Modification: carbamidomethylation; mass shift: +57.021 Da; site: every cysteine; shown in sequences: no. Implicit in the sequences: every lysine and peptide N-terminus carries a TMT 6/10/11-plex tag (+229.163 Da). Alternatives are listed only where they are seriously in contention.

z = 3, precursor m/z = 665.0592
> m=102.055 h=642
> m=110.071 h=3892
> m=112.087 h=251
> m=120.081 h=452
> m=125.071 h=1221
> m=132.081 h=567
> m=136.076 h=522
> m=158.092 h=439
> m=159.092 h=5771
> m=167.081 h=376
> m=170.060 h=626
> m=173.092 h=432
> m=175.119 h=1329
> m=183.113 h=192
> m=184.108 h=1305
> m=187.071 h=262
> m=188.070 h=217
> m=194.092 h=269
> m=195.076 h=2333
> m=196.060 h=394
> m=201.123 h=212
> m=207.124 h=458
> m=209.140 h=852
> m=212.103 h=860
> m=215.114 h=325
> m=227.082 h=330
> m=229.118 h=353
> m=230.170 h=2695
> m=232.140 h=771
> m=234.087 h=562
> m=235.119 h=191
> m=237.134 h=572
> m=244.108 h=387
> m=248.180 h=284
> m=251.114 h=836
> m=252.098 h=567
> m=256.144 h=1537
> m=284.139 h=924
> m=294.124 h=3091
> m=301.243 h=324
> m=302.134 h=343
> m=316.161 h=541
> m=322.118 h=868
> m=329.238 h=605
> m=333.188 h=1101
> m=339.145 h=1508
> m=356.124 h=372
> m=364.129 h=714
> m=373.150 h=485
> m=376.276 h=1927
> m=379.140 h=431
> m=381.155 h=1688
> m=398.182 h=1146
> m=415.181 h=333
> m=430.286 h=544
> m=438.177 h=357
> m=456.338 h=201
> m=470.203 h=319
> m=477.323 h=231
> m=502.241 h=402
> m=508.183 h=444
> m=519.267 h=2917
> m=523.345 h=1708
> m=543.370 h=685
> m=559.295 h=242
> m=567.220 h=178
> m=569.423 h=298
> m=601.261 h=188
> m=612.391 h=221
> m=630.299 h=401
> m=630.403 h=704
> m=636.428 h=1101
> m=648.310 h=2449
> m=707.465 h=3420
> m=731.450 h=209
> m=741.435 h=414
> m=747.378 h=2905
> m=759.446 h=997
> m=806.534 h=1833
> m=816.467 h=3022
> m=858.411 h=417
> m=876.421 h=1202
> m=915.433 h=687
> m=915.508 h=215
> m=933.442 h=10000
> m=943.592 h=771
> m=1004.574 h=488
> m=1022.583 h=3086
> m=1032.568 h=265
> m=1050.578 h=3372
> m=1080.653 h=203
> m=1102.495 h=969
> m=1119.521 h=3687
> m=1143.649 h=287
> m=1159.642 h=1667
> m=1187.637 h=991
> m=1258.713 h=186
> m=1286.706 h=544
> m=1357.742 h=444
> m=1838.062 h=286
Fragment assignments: y(1) +K 376.28 | y(2) +F 523.35 | y(3) +L 636.43 | y(4) +A 707.47 | y(5) +V 806.53 | y(6) +H 943.59 | y(7) +H 1080.65 | b(1) +V 329.24 | b(2) +T 430.29 | b(3) +L 543.37 | b(4) +S 630.40 | b(5) +E 759.45 | b(6) +G 816.47 | b(8) +PH 1050.58 | b(9) +H 1187.64 | b(10) +V 1286.71 | b(11) +A 1357.74 | b(4)-H2O 612.39 | b(5)-H2O 741.44 | b(8)-H2O 1032.57 | a(1) 301.24 | a(5) 731.45 | a(8) 1022.58 | a(9) 1159.64 | a(10) 1258.71 | Imm-E 102.06 | Imm-H 110.07 | Imm-F 120.08 | intact tag 230.17
Interpretation: VTLSEGPHHVALFK
P(correct): 0.99
Alternatives: n/a
Modified residues: only the fixed ones; Elemental formula: C87[13C]8H151N21[15N]2O23; Monoisotopic mass: 1992.1562 Da; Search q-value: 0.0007; Organism: Homo sapiens; Residues whose order the peaks leave open: none

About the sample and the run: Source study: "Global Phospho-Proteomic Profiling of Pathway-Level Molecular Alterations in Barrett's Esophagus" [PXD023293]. Sample origin: Homo sapiens. Recorded for this sample: material: esophageal biopsy; multiplexed: Barrett's esophagus, paired adjacent normal and non-Barrett's control biopsies. The digesting enzyme was trypsin. The mass spectrometer used for acquisition was Q Exactive HF-X. Processing: isotope clusters collapsed and converted to charge 1; other peaks left as measured.